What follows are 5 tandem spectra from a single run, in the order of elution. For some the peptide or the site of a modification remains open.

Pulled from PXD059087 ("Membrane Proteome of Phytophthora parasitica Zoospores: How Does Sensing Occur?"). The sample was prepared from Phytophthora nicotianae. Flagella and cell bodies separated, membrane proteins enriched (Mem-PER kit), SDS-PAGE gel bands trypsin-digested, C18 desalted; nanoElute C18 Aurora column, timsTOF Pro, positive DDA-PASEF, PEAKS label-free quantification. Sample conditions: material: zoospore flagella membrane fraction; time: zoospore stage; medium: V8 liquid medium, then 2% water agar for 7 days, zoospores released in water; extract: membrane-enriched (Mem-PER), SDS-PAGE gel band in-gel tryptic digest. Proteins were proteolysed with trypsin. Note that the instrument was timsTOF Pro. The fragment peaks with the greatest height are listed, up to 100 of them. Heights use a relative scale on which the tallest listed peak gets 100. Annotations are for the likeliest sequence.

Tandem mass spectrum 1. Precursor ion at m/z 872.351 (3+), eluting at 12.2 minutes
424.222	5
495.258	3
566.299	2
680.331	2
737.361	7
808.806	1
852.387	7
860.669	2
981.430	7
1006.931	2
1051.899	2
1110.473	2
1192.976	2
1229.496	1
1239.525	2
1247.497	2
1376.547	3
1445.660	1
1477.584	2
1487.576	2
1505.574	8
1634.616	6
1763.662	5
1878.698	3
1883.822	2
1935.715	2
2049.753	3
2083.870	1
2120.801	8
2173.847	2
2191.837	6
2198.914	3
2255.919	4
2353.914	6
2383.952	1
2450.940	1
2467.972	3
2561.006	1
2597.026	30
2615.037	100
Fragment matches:
y3+ +YNK: 424.22
y4+ +A: 495.26
y5+ +A: 566.30
y6+ +N: 680.33
y7+ +G: 737.36
y8+ +D: 852.39
y9+ +E: 981.43
y10+ +E: 1110.47
y11+ +E: 1239.53
y17++: 1006.93
y18+ +A: 2083.87
y19+ +D: 2198.91
y20+ +G: 2255.92
y21++ +E: 1192.98
b11+: 1247.50
b12+ +E: 1376.55
b13+ +E: 1505.57
b14+ +E: 1634.62
b15+ +E: 1763.66
b16+ +D: 1878.70
b17+ +G: 1935.72
b18+ +N: 2049.75
b19+ +A: 2120.80
b20+ +A: 2191.84
y22-H2O+: 2467.97
b11-H2O+: 1229.50
b13-H2O+: 1487.58
b14-H2O++: 808.81
b19-H2O++: 1051.90
b20-H2O+: 2173.85
b22-H2O+: 2450.94
a13+: 1477.58
precursor+: 2615.04
Putative peptide: ETEGDAEKEEEEEEEDGNAAYNK (0.99)
Modified residues: none
Monoisotopic mass: 2614.0314 Da
Bonds covered: 15 of 22
Precursor neutral mass: 2614.031 Da

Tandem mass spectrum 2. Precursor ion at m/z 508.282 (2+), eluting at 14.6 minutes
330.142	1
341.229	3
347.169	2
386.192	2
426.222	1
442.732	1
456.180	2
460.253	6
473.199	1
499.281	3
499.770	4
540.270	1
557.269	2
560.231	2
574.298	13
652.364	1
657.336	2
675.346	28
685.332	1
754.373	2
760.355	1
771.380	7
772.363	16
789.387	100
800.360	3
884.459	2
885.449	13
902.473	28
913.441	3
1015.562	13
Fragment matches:
y3+ +DGR: 347.17
y4+ +I: 460.25
y5+ +N: 574.30
y6+ +T: 675.35
y7+ +N: 789.39
y8+ +L: 902.47
y3-NH3+: 330.14
y5-NH3+: 557.27
y6-H2O+: 657.34
y7-H2O+: 771.38
y7-NH3+: 772.36
y7-H2O++: 386.19
y8-H2O+: 884.46
y8-NH3+: 885.45
y8-H2O++: 442.73
b6-NH3+: 652.36
precursor-H2O++: 499.28
precursor-NH3++: 499.77
precursor+: 1015.56
Putative peptide: ILNTNIDGR (0.99)
Modified residues: none
Monoisotopic mass: 1014.5458 Da
Bonds covered: 6 of 8
Precursor neutral mass: 1014.549 Da

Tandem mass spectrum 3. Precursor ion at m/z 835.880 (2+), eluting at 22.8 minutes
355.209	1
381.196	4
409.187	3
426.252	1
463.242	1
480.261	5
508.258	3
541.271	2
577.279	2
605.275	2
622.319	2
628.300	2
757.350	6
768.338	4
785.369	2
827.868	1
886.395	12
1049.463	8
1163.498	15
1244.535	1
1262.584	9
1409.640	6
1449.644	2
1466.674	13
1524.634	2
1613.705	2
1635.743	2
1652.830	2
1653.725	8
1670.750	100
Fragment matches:
y3+ +AHK: 355.21
y4+ +A: 426.25
y5+ +D: 541.27
y6+ +S: 628.30
y7+ +E: 757.35
y8+ +E: 886.40
y9+ +Y: 1049.46
y10+ +N: 1163.50
y11+ +V: 1262.58
y12+ +F: 1409.64
y13+ +G: 1466.67
y14+ +F: 1613.71
b4+: 409.19
b5+ +V: 508.26
b7+ +NY: 785.37
b14+: 1524.63
y11-H2O+: 1244.54
y13-NH3+: 1449.64
b6-NH3+: 605.28
b7-NH3+: 768.34
a4+: 381.20
a5+: 480.26
precursor+: 1670.75
Putative peptide: GFGFVNYEESDAAHK (0.99)
Modified residues: none
Monoisotopic mass: 1669.7372 Da
Bonds covered: 13 of 14
Taxon: Phytophthora nicotianae
Precursor neutral mass: 1669.745 Da

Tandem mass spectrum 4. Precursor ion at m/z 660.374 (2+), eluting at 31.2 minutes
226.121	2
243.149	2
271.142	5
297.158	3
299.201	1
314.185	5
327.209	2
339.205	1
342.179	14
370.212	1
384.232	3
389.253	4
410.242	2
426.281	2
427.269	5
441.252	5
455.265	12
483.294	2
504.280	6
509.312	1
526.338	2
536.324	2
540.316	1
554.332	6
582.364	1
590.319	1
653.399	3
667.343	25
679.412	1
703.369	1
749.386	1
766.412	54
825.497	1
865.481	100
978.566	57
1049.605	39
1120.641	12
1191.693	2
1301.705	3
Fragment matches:
y3+ +ITR: 389.25
y4+ +D: 504.28
y5+ +Y: 667.34
y6+ +V: 766.41
y7+ +V: 865.48
y8+ +I: 978.57
y9+ +A: 1049.61
y10+ +A: 1120.64
b4+: 271.14
b5+ +A: 342.18
b6+ +I: 455.27
b7+ +V: 554.33
b8+ +V: 653.40
y6-NH3+: 749.39
b7-H2O+: 536.32
a5+: 314.19
a6+: 427.27
a7+: 526.34
Putative peptide: GAAAAIVVYDITR (0.99)
Modified residues: none
Monoisotopic mass: 1318.7245 Da
Bonds covered: 8 of 12
Precursor neutral mass: 1318.733 Da

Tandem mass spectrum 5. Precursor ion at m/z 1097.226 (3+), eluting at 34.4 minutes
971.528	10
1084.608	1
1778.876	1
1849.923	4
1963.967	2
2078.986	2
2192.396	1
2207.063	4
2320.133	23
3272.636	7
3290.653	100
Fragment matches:
y9+: 971.53
y10+ +I: 1084.61
b17+: 1778.88
b18+ +A: 1849.92
b19+ +N: 1963.97
Putative peptide: LSDPLPRPYPNDEAAAAANNGAIPPDLSLMAK (0.60); alternatively something unlisted (0.40)
Precursor neutral mass: 3288.656 Da